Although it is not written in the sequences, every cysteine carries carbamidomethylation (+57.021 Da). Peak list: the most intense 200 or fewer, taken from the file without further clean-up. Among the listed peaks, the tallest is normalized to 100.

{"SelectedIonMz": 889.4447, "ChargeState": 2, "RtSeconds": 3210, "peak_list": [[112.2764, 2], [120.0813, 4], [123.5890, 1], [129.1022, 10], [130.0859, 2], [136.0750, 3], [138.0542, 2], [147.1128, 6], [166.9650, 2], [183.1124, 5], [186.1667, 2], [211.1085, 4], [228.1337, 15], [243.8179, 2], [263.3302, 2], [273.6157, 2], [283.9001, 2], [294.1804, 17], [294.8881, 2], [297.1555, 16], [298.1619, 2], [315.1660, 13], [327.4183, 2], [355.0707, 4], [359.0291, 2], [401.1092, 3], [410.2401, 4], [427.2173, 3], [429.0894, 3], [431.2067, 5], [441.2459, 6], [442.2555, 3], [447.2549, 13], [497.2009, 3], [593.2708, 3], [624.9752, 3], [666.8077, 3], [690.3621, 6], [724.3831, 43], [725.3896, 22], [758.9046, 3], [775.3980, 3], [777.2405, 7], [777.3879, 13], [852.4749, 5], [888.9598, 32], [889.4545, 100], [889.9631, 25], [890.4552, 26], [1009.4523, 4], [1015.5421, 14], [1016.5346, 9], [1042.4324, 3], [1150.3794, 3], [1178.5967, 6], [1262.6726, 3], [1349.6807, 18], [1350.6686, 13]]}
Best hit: LNSIGNYYKPWFFK as its M+1 isotope
Reliability: 90%
Theoretical neutral mass: 1775.9035 Da; Cleavages seen: 10 of 13; Residues the ladder does not order: L1-N2, G5-N6, P10-W11
Peak labels:
147.1128	y1
294.1804	y2
441.2459	y3
724.3831	y5
852.4749	y6
1015.5421	y7
1178.5967	y8
1349.6807	y10
775.3980	y12++
228.1337	b2
315.1660	b3
129.1022	y1-H2O
130.0859	y1-NH3
211.1085	b2-NH3
297.1555	b3-H2O
410.2401	b4-H2O
888.9598	p++
431.2067	internal PWF
120.0813	immonium F
136.0750	immonium Y
298.1619	b3-H2O isotope
725.3896	y5 isotope
889.4545	p++ isotope
889.9631	p++ 2nd isotope

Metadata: Biological source: Homo sapiens. Peptides were produced with trypsin as the protease. How were the ions fragmented? By HCD.